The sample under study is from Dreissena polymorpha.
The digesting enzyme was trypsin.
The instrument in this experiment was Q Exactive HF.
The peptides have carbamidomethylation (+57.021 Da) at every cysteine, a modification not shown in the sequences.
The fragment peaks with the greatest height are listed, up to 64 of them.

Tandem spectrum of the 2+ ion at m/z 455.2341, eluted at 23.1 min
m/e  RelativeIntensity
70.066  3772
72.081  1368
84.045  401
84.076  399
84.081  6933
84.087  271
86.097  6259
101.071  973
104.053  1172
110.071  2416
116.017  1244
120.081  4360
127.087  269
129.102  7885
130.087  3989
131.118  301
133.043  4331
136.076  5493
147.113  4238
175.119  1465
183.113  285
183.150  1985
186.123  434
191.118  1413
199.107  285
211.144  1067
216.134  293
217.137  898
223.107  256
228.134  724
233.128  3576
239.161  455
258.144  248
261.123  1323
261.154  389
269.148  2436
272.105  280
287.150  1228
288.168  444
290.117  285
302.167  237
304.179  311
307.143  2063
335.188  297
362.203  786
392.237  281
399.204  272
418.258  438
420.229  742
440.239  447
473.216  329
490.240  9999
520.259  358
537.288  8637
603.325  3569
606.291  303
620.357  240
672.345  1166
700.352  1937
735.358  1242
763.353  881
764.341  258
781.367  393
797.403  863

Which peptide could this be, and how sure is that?
1. FRADLCK (prob. 0.90)

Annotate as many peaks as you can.
490.240 (b4) | 129.102 (y1-H2O) | 84.081 (imm. K-NH3) | 86.097 (imm. L/I) | 120.081 (imm. F) | 133.043 (imm. C(cam)) | 147.113 (y1) | 130.087 (y1-NH3) | 603.325 (b5) | 307.143 (y2) | 735.358 (a6) | 287.150 (b2-NH3) | 763.353 (b6) | 420.229 (y3) | 473.216 (b4-NH3) | 304.179 (b2) | 606.291 (y5) | 290.117 (y2-NH3) | 302.167 (b5++)

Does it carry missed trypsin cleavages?
1 missed, following R2.

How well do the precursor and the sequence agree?
The error is -0.2 ppm, given a calculated m/z of 455.2342.